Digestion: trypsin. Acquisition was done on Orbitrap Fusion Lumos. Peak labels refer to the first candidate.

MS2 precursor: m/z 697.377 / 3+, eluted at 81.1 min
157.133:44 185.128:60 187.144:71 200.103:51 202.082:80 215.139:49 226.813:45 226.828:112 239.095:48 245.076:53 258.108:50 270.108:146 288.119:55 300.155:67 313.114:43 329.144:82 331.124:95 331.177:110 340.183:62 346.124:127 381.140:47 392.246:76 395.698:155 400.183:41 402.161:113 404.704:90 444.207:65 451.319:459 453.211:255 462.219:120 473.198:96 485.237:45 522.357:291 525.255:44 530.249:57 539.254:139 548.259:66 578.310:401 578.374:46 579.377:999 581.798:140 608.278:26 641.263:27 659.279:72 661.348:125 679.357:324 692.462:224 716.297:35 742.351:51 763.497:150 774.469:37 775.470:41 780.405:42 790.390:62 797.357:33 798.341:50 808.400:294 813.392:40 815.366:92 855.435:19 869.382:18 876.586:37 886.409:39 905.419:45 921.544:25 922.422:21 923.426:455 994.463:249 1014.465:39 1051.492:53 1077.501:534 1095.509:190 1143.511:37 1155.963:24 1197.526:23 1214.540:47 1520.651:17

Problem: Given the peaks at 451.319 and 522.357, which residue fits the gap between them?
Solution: The gap amounts to 71.038; the matching residue is alanine (A) at residue mass 71.037.

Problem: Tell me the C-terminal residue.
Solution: Residue: lysine (K).

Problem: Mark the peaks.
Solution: {"y1": 451.319, "y2": 522.357, "y3": 579.377, "y4": 692.462, "y5": 763.497, "y6": 876.586, "b2": 202.082, "b3": 331.124, "b4": 402.161, "b5": 473.198, "b6": 659.279, "b7": 716.297, "b8": 815.366, "b9": 886.409, "b10": 1014.465, "b11": 1143.511, "b12": 1214.540, "b3-H2O": 313.114, "b6-H2O": 641.263, "b8-H2O": 797.357, "b8-NH3": 798.341, "b9-NH3": 869.382, "b12-NH3": 1197.526, "internal SEA-H2O": 270.108, "internal SEA": 288.119, "internal AQE": 329.144, "internal AQEA": 400.183}

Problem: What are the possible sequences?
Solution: NSEAAWGVAQEAIAIGAK(tmtpro) (prob. 0.99)

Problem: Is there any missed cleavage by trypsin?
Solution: Zero.

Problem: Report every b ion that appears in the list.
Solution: b2, b3, b4, b5, b6, b7, b8, b9, b10, b11 and b12.